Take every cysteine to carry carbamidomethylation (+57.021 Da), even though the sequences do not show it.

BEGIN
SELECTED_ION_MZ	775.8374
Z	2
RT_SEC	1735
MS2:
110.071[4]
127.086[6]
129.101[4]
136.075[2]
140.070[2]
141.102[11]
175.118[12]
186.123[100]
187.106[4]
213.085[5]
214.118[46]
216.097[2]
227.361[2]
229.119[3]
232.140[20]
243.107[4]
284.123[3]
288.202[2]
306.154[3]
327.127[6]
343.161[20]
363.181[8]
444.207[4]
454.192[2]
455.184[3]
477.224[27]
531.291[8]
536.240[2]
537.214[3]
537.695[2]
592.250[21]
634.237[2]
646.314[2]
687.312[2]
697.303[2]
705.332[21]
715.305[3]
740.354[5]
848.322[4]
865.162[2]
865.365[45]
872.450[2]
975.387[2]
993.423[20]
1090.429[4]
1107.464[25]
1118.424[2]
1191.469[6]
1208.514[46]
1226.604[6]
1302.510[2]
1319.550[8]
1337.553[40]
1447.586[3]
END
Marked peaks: {"y1": 175.118, "a2": 186.123, "b2": 214.118, "int. TN": 216.097, "int. VE": 229.119, "y2": 232.140, "int. NQ": 243.107, "b3": 343.161, "y3": 363.181, "b4": 444.207, "y4": 477.224, "y5": 592.250, "y6": 705.332, "y7": 865.365, "y8": 993.423, "y9": 1107.464, "y10": 1208.514, "b11-NH3": 1302.510, "y11": 1337.553}
Best candidate: NVETNQCLDNMGR
Assignment confidence: 0.99
PTMs: only the fixed ones
Formula: C59H99N21O24S2
Precursor error: -0.7 ppm
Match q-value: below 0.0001
Taxon: Homo sapiens
Stretches of unproven order: N1-V2

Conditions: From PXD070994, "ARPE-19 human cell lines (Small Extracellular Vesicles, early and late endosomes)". The sample material stems from Homo sapiens. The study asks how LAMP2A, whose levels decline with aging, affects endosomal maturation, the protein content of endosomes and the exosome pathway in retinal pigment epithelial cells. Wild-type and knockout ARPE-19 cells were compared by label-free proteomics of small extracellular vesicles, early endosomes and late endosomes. Sample conditions: strain: ARPE-19; material: late endosomes; genotype: wild type. Proteins were digested with trypsin. Instrument | Q Exactive HF.